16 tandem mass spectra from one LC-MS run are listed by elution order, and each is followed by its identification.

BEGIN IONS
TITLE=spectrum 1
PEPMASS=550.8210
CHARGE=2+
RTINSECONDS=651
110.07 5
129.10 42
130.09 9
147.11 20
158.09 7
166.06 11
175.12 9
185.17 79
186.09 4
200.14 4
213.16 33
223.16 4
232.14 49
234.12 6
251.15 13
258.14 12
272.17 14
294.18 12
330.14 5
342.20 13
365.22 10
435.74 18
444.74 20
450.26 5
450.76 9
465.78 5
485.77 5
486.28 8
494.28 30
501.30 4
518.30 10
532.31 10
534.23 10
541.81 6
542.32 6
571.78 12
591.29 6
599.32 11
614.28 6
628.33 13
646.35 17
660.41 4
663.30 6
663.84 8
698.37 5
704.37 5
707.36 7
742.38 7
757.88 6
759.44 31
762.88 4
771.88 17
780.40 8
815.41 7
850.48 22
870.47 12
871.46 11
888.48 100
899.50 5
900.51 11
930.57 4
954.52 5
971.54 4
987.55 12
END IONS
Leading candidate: LVELQNKEK (confident)
Chemical formula: C48H85N13O16
Labelled peaks:
m/z 129.10: y1-18
m/z 130.09: y1-17
m/z 147.11: y1
m/z 185.17: a2
m/z 213.16: b2
m/z 258.14: y2-18
m/z 342.20: b3
m/z 435.74: y7-18^2
m/z 444.74: y7^2
m/z 485.77: y8-17^2
m/z 494.28: y8^2
m/z 518.30: y4
m/z 541.81: prec-18^2
m/z 542.32: prec-18^2+i
m/z 646.35: y5
m/z 759.44: y6
m/z 870.47: y7-18
m/z 871.46: y7-17
m/z 888.48: y7
m/z 954.52: b8
m/z 987.55: y8

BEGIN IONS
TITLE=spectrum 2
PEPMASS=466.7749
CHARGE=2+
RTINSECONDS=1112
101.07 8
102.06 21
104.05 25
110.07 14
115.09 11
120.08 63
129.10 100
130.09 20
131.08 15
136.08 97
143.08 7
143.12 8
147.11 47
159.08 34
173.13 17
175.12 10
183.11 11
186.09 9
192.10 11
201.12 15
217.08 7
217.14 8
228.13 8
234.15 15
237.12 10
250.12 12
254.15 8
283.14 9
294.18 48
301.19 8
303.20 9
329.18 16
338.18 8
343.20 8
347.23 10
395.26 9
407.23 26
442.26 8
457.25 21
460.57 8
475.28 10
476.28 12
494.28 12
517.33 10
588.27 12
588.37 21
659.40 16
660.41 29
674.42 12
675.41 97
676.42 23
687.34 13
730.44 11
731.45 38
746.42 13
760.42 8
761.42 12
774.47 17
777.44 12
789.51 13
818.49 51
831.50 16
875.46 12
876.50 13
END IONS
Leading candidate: TGVSAGLISK (confident)
Chemical formula: C40H73N11O14
Labelled peaks:
m/z 129.10: y1-18
m/z 130.09: y1-17
m/z 131.08: a2
m/z 147.11: y1
m/z 159.08: b2
m/z 234.15: y2
m/z 329.18: int(SAGL)
m/z 347.23: y3
m/z 517.33: y5
m/z 588.37: y6
m/z 675.41: y7
m/z 774.47: y8
m/z 831.50: y9
Probably mixed in: ISAAITAVGK (2+), giving b2 201.12, y3 303.20, b4 343.20, y5 475.28, y7 659.40

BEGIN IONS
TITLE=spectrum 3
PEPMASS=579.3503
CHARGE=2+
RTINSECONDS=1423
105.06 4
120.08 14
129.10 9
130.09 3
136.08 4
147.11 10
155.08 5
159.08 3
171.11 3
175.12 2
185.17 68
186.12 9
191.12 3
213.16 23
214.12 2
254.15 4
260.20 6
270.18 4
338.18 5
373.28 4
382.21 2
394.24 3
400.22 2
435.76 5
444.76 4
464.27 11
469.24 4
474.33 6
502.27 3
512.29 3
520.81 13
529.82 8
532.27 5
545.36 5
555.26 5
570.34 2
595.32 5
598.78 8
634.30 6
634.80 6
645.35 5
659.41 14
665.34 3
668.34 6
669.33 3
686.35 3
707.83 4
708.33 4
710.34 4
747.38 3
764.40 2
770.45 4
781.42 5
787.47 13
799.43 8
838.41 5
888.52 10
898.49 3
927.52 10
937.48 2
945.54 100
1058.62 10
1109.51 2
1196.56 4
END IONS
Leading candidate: VLGTQNATLLK (confident)
Chemical formula: C51H92N14O16
Labelled peaks:
m/z 129.10: y1-18
m/z 130.09: y1-17
m/z 147.11: y1
m/z 159.08: int(GT)
m/z 171.11: int(LG)
m/z 185.17: a2
m/z 213.16: b2
m/z 260.20: y2
m/z 270.18: b3
m/z 373.28: y3
m/z 394.24: y7^2
m/z 400.22: int(LGTQ)
m/z 435.76: y8-18^2
m/z 444.76: y8^2
m/z 464.27: y9-18^2
m/z 474.33: y4
m/z 520.81: y10-18^2
m/z 529.82: y10^2
m/z 545.36: y5
m/z 570.34: prec-18^2
m/z 595.32: b6-18
m/z 659.41: y6
m/z 770.45: y7-17
m/z 787.47: y7
m/z 888.52: y8
m/z 898.49: b9
m/z 927.52: y9-18
m/z 945.54: y9
m/z 1058.62: y10
Probably mixed in: STKTNIPGVFASGDVQDKEYR (4+), giving y1 175.12, y2 338.18, b5 532.27, b6 645.35, y5 710.34, b8 799.43, y6 838.41, y10 1196.56

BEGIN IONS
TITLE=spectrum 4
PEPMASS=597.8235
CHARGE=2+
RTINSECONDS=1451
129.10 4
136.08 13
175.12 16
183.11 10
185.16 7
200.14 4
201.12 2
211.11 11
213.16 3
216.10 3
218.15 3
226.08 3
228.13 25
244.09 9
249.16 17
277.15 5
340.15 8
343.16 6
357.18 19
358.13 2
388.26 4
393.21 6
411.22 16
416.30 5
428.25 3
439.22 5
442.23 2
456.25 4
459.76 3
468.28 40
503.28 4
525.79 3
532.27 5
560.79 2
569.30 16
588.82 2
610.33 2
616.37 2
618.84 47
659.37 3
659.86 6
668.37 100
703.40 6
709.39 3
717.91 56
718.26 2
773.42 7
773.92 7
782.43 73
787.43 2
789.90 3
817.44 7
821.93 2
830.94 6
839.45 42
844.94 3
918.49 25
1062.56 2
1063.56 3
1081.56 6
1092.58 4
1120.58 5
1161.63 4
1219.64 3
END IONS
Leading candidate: IYTNSIDGLAK (probable)
Chemical formula: C53H87N13O18
Labelled peaks:
m/z 129.10: y1-18
m/z 136.08: Y immonium
m/z 200.14: y2-18
m/z 201.12: y2-17
m/z 218.15: y2
m/z 249.16: a2
m/z 277.15: b2
m/z 388.26: y4
m/z 503.28: y5
m/z 532.27: y10-18^2
m/z 588.82: prec-18^2
m/z 616.37: y6
m/z 703.40: y7
m/z 817.44: y8
m/z 918.49: y9
m/z 1081.56: y10

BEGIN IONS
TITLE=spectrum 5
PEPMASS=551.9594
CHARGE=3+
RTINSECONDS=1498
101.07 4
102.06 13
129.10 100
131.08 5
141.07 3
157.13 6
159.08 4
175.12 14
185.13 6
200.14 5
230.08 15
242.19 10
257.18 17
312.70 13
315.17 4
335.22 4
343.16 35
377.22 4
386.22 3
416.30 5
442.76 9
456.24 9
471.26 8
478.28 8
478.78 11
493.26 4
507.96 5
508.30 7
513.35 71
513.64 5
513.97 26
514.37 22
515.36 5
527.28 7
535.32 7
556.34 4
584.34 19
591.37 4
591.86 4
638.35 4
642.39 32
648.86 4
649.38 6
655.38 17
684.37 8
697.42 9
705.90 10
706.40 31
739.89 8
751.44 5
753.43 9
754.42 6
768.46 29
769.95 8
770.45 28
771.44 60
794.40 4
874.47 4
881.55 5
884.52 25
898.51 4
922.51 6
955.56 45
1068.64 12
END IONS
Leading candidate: GTQANFLKEQYNLK (probable)
Chemical formula: C74H116N20O23
Labelled peaks:
m/z 101.07: Q immonium
m/z 102.06: E immonium
m/z 129.10: y1-18
m/z 131.08: a2
m/z 141.07: b2-18
m/z 159.08: b2
m/z 684.37: y11^2
m/z 739.89: y12-17^2
m/z 794.40: y6
m/z 922.51: y7
Probably mixed in: IKNDLIAIEEPIKR (3+), giving y1 175.12, b2 242.19, y3 416.30, b4 471.26, y4 513.35, b5 584.34, y5 642.39, b6 697.42, b7 768.46, y6 771.44, b8 881.55, y7 884.52, y8 955.56, y9 1068.64

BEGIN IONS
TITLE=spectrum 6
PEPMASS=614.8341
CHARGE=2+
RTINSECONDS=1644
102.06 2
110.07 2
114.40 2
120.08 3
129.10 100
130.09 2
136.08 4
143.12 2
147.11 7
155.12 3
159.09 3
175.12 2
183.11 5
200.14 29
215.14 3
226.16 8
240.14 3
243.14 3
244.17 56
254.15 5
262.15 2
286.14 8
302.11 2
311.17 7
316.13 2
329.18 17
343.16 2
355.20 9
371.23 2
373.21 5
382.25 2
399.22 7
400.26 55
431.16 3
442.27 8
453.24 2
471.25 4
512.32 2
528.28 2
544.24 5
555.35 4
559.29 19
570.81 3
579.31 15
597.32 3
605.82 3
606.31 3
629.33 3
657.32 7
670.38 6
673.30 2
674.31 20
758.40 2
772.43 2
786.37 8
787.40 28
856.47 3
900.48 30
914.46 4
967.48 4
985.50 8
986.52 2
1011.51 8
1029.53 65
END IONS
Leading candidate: AKELLDWEPK (confident)
Chemical formula: C57H89N13O17
Labelled peaks:
m/z 102.06: E immonium
m/z 129.10: y1-18
m/z 130.09: y1-17
m/z 147.11: y1
m/z 159.09: W immonium
m/z 183.11: b2-17
m/z 200.14: b2
m/z 215.14: int(EL-28)
m/z 226.16: y2-18
m/z 243.14: int(EL)
m/z 244.17: y2
m/z 302.11: int(DW)
m/z 311.17: b3-18
m/z 316.13: int(WE)
m/z 329.18: b3
m/z 355.20: y3-18
m/z 371.23: int(KEL)
m/z 373.21: y3
m/z 431.16: int(DWE)
m/z 442.27: b4
m/z 471.25: int(ELLD)
m/z 528.28: int(LLDW)
m/z 544.24: int(LDWE)
m/z 555.35: b5
m/z 559.29: y4
m/z 570.81: y9-17^2
m/z 579.31: y9^2
m/z 605.82: prec-18^2
m/z 670.38: b6
m/z 674.31: y5
m/z 787.40: y6
m/z 900.48: y7
m/z 985.50: b8
m/z 1011.51: y8-18
m/z 1029.53: y8

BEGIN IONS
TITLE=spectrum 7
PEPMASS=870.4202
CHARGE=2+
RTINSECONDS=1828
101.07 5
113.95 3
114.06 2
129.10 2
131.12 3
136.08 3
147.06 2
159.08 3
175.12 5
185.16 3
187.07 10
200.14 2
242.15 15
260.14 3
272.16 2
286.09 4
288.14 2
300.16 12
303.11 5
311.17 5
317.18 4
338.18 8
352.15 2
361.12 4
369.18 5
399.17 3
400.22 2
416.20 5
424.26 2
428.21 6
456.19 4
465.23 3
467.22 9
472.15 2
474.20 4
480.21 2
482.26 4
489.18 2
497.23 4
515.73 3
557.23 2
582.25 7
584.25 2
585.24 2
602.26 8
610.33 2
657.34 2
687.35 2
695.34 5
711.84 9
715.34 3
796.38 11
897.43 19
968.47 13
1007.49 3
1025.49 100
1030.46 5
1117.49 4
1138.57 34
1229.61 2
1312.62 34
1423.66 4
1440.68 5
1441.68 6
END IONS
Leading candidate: GEIQC[+71.0371]IGATTLDEYR (probable)
Labelled peaks:
m/z 101.07: Q immonium
m/z 136.08: Y immonium
m/z 159.08: a2
m/z 175.12: y1
m/z 187.07: b2
m/z 242.15: int(IQ)
m/z 260.14: int(C[+71.0371]I-28)
m/z 272.16: a3
m/z 288.14: int(C[+71.0371]I)
m/z 300.16: b3
m/z 303.11: int(QC[+71.0371])
m/z 338.18: y2
m/z 400.22: a4
m/z 416.20: int(IQC[+71.0371])
m/z 428.21: b4
m/z 467.22: y3
m/z 584.25: b5-18
m/z 585.24: b5-17
m/z 602.26: b5
m/z 687.35: a6
m/z 695.34: y5
m/z 711.84: y12-18^2
m/z 715.34: b6
m/z 796.38: y6
m/z 897.43: y7
m/z 968.47: y8
m/z 1007.49: y9-18
m/z 1025.49: y9
m/z 1138.57: y10
m/z 1312.62: y11
m/z 1423.66: y12-17
m/z 1440.68: y12
m/z 1441.68: y12+i

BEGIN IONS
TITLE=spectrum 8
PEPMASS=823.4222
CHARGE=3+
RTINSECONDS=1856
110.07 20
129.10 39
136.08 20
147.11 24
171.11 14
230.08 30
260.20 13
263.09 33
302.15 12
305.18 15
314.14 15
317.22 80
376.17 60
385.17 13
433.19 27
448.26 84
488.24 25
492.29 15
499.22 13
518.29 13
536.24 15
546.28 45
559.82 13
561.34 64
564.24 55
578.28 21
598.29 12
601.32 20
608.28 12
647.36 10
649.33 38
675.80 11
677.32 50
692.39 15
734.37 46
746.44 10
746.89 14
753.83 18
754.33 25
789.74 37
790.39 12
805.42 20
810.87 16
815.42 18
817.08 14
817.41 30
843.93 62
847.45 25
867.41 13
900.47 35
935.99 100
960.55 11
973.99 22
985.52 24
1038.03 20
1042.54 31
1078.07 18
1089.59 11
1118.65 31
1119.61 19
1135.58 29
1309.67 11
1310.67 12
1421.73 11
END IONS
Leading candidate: TPDANVAIGHAC[+71.0371]EPFKVEMVIR (probable)
Labelled peaks:
m/z 110.07: H immonium
m/z 171.11: a2
m/z 314.14: b3
m/z 385.17: b4
m/z 499.22: b5
m/z 559.82: y9^2
m/z 598.29: b6
m/z 647.36: y5
m/z 675.80: b13^2
m/z 746.89: y12^2
m/z 789.74: y21^3
m/z 815.42: y13^2
m/z 843.93: y14^2
m/z 900.47: y15^2
m/z 935.99: y16^2
m/z 985.52: y17^2
m/z 1042.54: y18^2
m/z 1078.07: y19^2
m/z 1118.65: y9
m/z 1135.58: y20^2
m/z 1421.73: y11

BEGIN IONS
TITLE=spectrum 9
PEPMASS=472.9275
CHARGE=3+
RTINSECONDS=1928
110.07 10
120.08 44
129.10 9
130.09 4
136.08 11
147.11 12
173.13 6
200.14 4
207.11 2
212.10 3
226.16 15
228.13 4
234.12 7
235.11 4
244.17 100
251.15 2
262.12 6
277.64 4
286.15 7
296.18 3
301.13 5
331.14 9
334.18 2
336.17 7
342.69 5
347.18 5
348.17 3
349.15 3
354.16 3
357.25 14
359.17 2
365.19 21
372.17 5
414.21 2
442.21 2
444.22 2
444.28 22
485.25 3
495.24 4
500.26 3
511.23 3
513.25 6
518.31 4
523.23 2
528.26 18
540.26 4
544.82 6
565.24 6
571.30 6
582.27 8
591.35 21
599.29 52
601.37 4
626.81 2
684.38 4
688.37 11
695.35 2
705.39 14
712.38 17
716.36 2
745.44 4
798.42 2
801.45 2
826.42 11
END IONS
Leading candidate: NLHYALNFSIPK (confident)
Chemical formula: C67H101N17O17
Labelled peaks:
m/z 110.07: H immonium
m/z 120.08: F immonium
m/z 129.10: y1-18
m/z 130.09: y1-17
m/z 136.08: Y immonium
m/z 147.11: y1
m/z 200.14: a2
m/z 207.11: int(YA-28)
m/z 226.16: y2-18
m/z 228.13: b2
m/z 234.12: int(NF-28)
m/z 235.11: int(YA)
m/z 244.17: y2
m/z 251.15: int(LH)
m/z 262.12: int(NF)
m/z 296.18: y5^2
m/z 301.13: int(HY)
m/z 331.14: int(NFS-18)
m/z 347.18: b3-18
m/z 348.17: b3-17
m/z 349.15: int(NFS)
m/z 357.25: y3
m/z 365.19: b3
m/z 372.17: int(HYA)
m/z 414.21: int(LHY)
m/z 444.28: y4
m/z 485.25: int(LHYA)
m/z 500.26: a4
m/z 511.23: b4-17
m/z 528.26: b4
m/z 571.30: a5
m/z 582.27: b5-17
m/z 591.35: y5
m/z 599.29: b5
m/z 684.38: a6
m/z 688.37: y6-17
m/z 695.35: b6-17
m/z 705.39: y6
m/z 712.38: b6
m/z 801.45: y7-17
m/z 826.42: b7

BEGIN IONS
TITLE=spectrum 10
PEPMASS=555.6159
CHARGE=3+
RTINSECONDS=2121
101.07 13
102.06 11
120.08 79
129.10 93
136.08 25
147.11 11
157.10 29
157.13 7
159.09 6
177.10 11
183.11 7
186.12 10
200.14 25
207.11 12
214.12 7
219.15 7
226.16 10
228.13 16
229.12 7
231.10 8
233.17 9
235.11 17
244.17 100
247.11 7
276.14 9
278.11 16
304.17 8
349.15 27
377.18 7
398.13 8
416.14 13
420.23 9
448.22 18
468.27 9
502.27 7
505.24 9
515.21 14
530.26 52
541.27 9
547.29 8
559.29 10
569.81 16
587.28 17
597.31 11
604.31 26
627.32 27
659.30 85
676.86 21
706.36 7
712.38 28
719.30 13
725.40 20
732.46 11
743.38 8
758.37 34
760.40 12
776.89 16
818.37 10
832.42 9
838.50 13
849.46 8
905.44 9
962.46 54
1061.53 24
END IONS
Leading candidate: GVAYNVVGFVEGNDPK (confident)
Chemical formula: C75H113N19O24
Labelled peaks:
m/z 102.06: E immonium
m/z 120.08: F immonium
m/z 129.10: a2
m/z 136.08: Y immonium
m/z 147.11: y1
m/z 157.10: b2
m/z 186.12: int(NV-28)
m/z 200.14: a3
m/z 207.11: int(AY-28)
m/z 214.12: int(NV)
m/z 226.16: y2-18
m/z 228.13: b3
m/z 229.12: int(VE)
m/z 235.11: int(AY)
m/z 244.17: y2
m/z 278.11: int(YN)
m/z 304.17: int(VGF)
m/z 349.15: int(AYN)
m/z 377.18: int(YNV)
m/z 416.14: int(EGND)
m/z 448.22: int(VAYN)
m/z 505.24: b5
m/z 530.26: y5
m/z 587.28: b6-17
m/z 604.31: b6
m/z 659.30: y6
m/z 743.38: b8-17
m/z 758.37: y7
m/z 760.40: b8
m/z 905.44: y8
m/z 962.46: y9
m/z 1061.53: y10
Probably mixed in: NIQNAQEAVDNWIKEHGVR (4+), giving y4 468.27, b5 541.27, y5 597.31, y6 725.40

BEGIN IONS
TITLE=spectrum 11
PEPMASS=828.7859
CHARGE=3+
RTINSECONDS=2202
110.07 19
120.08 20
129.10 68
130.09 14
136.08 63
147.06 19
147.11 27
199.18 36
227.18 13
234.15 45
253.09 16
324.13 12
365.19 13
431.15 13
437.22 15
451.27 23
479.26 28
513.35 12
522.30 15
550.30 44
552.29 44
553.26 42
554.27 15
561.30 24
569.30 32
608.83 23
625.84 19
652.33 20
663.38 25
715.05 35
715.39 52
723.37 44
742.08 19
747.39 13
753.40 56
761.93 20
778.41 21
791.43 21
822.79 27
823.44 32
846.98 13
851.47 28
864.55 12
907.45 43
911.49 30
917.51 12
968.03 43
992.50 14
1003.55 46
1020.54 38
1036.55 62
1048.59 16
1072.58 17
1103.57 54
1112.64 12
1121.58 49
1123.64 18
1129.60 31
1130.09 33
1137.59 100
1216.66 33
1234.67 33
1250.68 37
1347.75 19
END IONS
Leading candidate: LIDHAIDELTLITGQKAVSTMSK (confident)
Chemical formula: C108H186N28O36S
Labelled peaks:
m/z 110.07: H immonium
m/z 129.10: y1-18
m/z 130.09: y1-17
m/z 147.11: y1
m/z 199.18: a2
m/z 227.18: b2
m/z 234.15: y2
m/z 253.09: int(DH)
m/z 324.13: int(DHA)
m/z 365.19: y3
m/z 437.22: int(IDHA)
m/z 451.27: a4
m/z 479.26: b4
m/z 522.30: a5
m/z 550.30: b5
m/z 552.29: b10-18^2
m/z 553.26: y5
m/z 561.30: b10^2
m/z 569.30: y11^2
m/z 608.83: b11-18^2
m/z 625.84: y12^2
m/z 652.33: y6
m/z 663.38: b6
m/z 715.05: y20^3
m/z 715.39: y20^3+i
m/z 723.37: y7
m/z 753.40: y21^3
m/z 778.41: b7
m/z 822.79: prec-18^3
m/z 851.47: y8
m/z 907.45: b8
m/z 911.49: y17^2
m/z 968.03: y18^2
m/z 1003.55: y19^2
m/z 1020.54: b9
m/z 1036.55: y10
m/z 1103.57: b10-18
m/z 1121.58: b10
m/z 1129.60: y21^2
m/z 1137.59: y11
m/z 1216.66: b11-18
m/z 1234.67: b11
m/z 1250.68: y12
m/z 1347.75: b12

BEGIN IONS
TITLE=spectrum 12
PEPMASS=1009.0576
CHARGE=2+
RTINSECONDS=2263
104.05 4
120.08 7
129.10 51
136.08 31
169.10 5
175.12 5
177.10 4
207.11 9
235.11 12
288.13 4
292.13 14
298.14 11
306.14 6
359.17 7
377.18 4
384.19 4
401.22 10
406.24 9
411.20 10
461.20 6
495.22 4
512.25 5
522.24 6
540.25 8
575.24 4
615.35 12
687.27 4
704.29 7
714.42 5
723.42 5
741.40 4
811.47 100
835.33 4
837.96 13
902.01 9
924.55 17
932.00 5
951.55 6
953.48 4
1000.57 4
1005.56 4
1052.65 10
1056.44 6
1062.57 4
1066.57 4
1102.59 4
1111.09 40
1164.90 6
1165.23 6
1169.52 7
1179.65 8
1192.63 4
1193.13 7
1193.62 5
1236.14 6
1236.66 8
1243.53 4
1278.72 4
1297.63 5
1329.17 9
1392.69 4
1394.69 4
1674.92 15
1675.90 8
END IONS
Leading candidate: DVKPGELVLLDDGKLMFK (probable)
Chemical formula: C92H153N21O27S
Labelled peaks:
m/z 104.05: M immonium
m/z 120.08: F immonium
m/z 129.10: y1-18
m/z 723.42: y6
m/z 837.96: y15^2
m/z 902.01: y16^2
m/z 951.55: b9
m/z 953.48: y8
m/z 1066.57: y9
m/z 1179.65: b11
m/z 1278.72: y11
m/z 1674.92: y15
Probably mixed in: YAGFTPAEYNEMGESYPNFSSHDEAALKIPVTLPER (4+), giving y1 175.12, b2 235.11, b3 292.13, y3 401.22, b5 540.25, y5 615.35, y6 714.42, y7 811.47, y8 924.55, y9 1052.65, b11 1243.53

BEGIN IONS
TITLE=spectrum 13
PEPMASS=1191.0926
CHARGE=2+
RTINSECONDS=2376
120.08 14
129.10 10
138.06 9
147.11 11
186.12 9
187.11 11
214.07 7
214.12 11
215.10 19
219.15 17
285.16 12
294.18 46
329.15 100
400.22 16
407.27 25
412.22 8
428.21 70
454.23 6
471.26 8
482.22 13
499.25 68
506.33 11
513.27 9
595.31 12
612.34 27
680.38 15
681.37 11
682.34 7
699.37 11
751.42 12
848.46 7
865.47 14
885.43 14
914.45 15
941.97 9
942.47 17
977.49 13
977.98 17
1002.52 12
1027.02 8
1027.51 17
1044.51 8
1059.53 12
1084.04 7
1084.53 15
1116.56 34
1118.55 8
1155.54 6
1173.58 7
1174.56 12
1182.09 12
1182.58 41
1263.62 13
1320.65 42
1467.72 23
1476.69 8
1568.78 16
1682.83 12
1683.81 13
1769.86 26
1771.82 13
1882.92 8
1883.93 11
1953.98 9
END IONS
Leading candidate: DVNVALSNTFGFGGHNAC[+71.0371]VIFK (probable)
Labelled peaks:
m/z 120.08: F immonium
m/z 129.10: y1-18
m/z 147.11: y1
m/z 186.12: int(VN-28)
m/z 187.11: a2
m/z 214.12: int(VN)
m/z 215.10: b2
m/z 285.16: int(NVA)
m/z 294.18: y2
m/z 329.15: b3
m/z 400.22: a4
m/z 407.27: y3
m/z 428.21: b4
m/z 471.26: a5
m/z 482.22: b5-17
m/z 499.25: b5
m/z 506.33: y4
m/z 595.31: b6-17
m/z 612.34: b6
m/z 680.38: y5
m/z 682.34: b7-17
m/z 699.37: b7
m/z 751.42: y6
m/z 865.47: y7
m/z 885.43: y16^2
m/z 914.45: b9
m/z 941.97: y17^2
m/z 942.47: y17^2+i
m/z 977.49: y18^2
m/z 1002.52: y8
m/z 1027.02: y19^2
m/z 1044.51: b20^2
m/z 1059.53: y9
m/z 1084.04: y20^2
m/z 1084.53: y20^2+i
m/z 1116.56: y10
m/z 1118.55: b11
m/z 1182.09: prec-18^2
m/z 1182.58: prec-17^2
m/z 1263.62: y11
m/z 1320.65: y12
m/z 1467.72: y13
m/z 1568.78: y14
m/z 1682.83: y15
m/z 1683.81: b17-18
m/z 1769.86: y16
m/z 1882.92: y17
m/z 1883.93: y17+i
m/z 1953.98: y18

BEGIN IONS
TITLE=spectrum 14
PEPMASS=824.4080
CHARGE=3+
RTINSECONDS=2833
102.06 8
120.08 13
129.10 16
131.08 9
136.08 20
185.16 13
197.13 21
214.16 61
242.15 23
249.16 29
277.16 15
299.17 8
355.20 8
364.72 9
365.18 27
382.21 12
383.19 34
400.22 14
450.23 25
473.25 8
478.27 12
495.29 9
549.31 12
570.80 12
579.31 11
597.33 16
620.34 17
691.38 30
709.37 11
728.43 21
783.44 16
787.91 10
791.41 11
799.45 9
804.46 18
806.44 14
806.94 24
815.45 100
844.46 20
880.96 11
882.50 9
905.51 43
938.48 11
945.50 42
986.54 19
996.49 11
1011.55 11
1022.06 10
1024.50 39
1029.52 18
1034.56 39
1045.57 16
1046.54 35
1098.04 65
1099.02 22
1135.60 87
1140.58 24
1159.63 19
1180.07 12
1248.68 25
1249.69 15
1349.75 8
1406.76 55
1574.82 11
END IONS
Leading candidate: LYFGDDETLVAEVIDNTTSRGR (probable)
Chemical formula: C106H167N29O39
Labelled peaks:
m/z 102.06: E immonium
m/z 120.08: F immonium
m/z 136.08: Y immonium
m/z 249.16: a2
m/z 277.16: b2
m/z 709.37: y13^2
m/z 791.41: y7
m/z 880.96: y16^2
m/z 938.48: y17^2
m/z 1024.50: y19^2
m/z 1098.04: y20^2
Probably mixed in: LAKNLNEVEEIAGNIIGMNLITPQTSAEGKK (4+), giving b7 783.44, y9 945.50, b9 1011.55, y10 1046.54, y11 1159.63, y15 1574.82

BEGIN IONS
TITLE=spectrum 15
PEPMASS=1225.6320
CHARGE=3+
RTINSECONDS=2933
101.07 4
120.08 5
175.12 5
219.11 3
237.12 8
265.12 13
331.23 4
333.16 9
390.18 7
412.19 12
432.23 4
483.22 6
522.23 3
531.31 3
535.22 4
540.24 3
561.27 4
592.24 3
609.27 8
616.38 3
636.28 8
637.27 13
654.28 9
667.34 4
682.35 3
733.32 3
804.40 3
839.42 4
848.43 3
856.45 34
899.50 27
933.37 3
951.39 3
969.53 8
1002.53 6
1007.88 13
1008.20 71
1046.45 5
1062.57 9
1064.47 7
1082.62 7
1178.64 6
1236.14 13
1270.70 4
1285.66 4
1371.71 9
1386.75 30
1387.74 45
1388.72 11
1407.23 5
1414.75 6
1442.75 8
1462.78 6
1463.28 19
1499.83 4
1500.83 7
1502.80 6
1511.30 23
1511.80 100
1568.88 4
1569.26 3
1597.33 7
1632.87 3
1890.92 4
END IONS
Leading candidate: TYFAGNPPSNSALGSITIEINNSMILLPNNPMKR (probable)
Chemical formula: C161H260N44O50S2
Labelled peaks:
m/z 120.08: F immonium
m/z 175.12: y1
m/z 237.12: a2
m/z 265.12: b2
m/z 390.18: int(FAGN)
m/z 412.19: b3
m/z 483.22: b4
m/z 522.23: b5-18
m/z 531.31: y4
m/z 540.24: b5
m/z 636.28: b6-18
m/z 637.27: b6-17
m/z 654.28: b6
m/z 733.32: b7-18
m/z 839.42: y7-17
m/z 856.45: y7
m/z 969.53: y8
m/z 1082.62: y9
m/z 1462.78: y27^2
m/z 1463.28: y27^2+i
m/z 1502.80: y28-17^2
m/z 1511.30: y28^2
Probably mixed in: GFQVEGDSMLPNLYPGEWVLAK (2+), giving y3 331.23, b3 333.16, b4 432.23, b5 561.27, y5 616.38, y8 899.50, b9 951.39, y9 1062.57, b10 1064.47, y12 1386.75, y13 1499.83

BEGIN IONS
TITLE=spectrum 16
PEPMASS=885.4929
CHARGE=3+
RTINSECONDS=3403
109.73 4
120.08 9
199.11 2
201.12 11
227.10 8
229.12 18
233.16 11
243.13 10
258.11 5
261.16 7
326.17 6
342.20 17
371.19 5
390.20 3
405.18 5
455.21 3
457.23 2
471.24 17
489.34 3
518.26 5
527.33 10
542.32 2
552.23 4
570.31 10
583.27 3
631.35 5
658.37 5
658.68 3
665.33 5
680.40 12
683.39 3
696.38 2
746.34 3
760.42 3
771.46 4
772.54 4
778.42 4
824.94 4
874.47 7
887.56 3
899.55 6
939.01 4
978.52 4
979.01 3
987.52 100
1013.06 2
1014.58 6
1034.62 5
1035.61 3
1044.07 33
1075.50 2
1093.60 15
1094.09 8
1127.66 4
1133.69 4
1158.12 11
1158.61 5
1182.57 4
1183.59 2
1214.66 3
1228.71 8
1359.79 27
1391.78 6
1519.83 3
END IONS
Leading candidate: FLEQLFFQEIPEVFDGLITIKK (confident)
Chemical formula: C129H196N26O34
Labelled peaks:
m/z 120.08: F immonium
m/z 233.16: a2
m/z 261.16: b2
m/z 326.17: int(PEV)
m/z 371.19: int(LEQ)
m/z 390.20: b3
m/z 405.18: int(FQE)
m/z 489.34: y4
m/z 518.26: b4
m/z 631.35: b5
m/z 680.40: y12^2
m/z 772.54: y7
m/z 778.42: b6
m/z 887.56: y8
m/z 1034.62: y9
m/z 1133.69: y10
m/z 1182.57: b9
m/z 1359.79: y12

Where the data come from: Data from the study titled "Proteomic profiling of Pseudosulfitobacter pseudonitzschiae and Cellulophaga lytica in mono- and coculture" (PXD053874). Organisms in this study: Cellulophaga lytica and Pseudosulfitobacter pseudonitzschiae. Conditions of this sample: material: cells from agar colonies; medium: RMAR agar (1.2% agar). The protein sample was treated with trypsin for digestion. Mass spectrometer Orbitrap Exploris 480, fragmentation HCD.